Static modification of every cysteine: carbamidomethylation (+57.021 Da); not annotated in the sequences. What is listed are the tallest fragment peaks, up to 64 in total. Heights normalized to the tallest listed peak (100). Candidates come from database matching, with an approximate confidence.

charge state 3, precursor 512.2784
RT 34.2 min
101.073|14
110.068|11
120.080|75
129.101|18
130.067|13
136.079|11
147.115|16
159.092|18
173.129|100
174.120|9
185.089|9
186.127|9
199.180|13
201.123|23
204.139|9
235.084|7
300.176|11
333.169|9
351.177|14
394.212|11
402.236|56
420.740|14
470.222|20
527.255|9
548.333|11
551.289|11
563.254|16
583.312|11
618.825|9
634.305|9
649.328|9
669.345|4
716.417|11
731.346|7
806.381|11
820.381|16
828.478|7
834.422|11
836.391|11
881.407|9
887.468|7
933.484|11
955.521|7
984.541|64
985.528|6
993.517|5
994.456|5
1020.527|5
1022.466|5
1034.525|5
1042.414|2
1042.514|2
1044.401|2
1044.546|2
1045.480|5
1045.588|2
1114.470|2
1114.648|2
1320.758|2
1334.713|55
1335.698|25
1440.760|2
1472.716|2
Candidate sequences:
#1 SLVNHPWWIPTGK | 0.98
Chemical formula: C74H107N19O17
Share of listed intensity explained: 47%
Cleavages seen: 6 of 12
Source protein: RING-type E3 ubiquitin transferase (E5676_scaffold352G007670, A0A5A7UCZ1)
Precursor neutral mass: 1533.813 Da
Annotation: 129.101 y1-H2O, 147.115 y1, 159.092 imm(W), 173.129 a2, 201.123 b2, 351.177 internal-VNH, 402.236 y4, 470.222 internal-PWW, 551.289 b5, 834.422 b7, 887.468 y7, 984.541 y8, 1334.713 y11

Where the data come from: Source organism: Cucumis melo var. momordica. Phloem sap EVs purified, processed by automated SP3 on carboxylate magnetic beads, trypsin digested; nanoLC C18 60 min gradient on TripleTOF 6600plus, data-dependent acquisition. The sample: material: phloem sap extracellular vesicles. Protein digestion was performed with trypsin. Mass spectrometer used: TripleTOF 5600.